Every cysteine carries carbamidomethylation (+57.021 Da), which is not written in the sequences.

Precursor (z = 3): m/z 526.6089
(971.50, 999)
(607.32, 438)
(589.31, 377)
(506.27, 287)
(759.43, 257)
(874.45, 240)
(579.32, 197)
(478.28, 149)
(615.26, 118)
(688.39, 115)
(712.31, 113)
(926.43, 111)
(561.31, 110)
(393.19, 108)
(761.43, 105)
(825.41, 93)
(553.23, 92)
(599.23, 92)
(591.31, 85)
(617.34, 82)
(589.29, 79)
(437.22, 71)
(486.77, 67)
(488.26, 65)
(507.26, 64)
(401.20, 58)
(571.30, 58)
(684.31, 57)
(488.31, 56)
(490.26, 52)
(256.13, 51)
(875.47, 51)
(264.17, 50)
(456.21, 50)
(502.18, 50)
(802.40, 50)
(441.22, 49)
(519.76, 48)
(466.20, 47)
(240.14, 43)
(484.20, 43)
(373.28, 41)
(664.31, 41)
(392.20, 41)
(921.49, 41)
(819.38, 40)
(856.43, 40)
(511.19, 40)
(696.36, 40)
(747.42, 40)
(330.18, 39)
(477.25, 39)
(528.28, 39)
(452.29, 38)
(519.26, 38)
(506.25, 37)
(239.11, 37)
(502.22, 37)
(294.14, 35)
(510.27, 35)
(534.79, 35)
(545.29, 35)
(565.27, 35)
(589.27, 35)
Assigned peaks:
m/z 373.28: y3
m/z 488.31: y4
m/z 617.34: y5
m/z 688.39: y6
m/z 759.43: y7
m/z 874.45: y8
m/z 971.50: y9
m/z 239.11: b2
m/z 393.19: b4
m/z 506.27: b5
m/z 607.32: b6
m/z 856.43: y8-H2O
m/z 477.25: y9-H2O++
m/z 488.26: b5-H2O
m/z 589.31: b6-H2O
m/z 401.20: b8-H2O++
m/z 478.28: a5
m/z 579.32: a6
m/z 256.13: internal TGP
m/z 484.20: internal PDAAE
m/z 599.23: internal PDAAED
Proposed peptides:
1. HTGPLTPDAAEDLLK: 0.99
Mods: none
Molecular formula: C69H112N18O24
Monoisotopic mass: 1576.8097 Da
Mass error: -3.0 ppm
Matched intensity: 61%
Backbone bonds with an ion: 10 of 14
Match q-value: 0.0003
Source protein: Thiol:disulfide interchange protein tlpA (CCNA_03788, A0A0H3CED5)
Residues: 153-167
Taxon: Caulobacter vibrioides
Order not shown by the fragments: H1-T2, G3-P4, L13-K15

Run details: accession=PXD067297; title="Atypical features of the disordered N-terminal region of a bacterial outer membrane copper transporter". Taxonomy: Caulobacter vibrioides NA1000. The sample: strain: NA1000; medium: PYE. The peptides result from digestion with trypsin. Recorded on timsTOF Pro.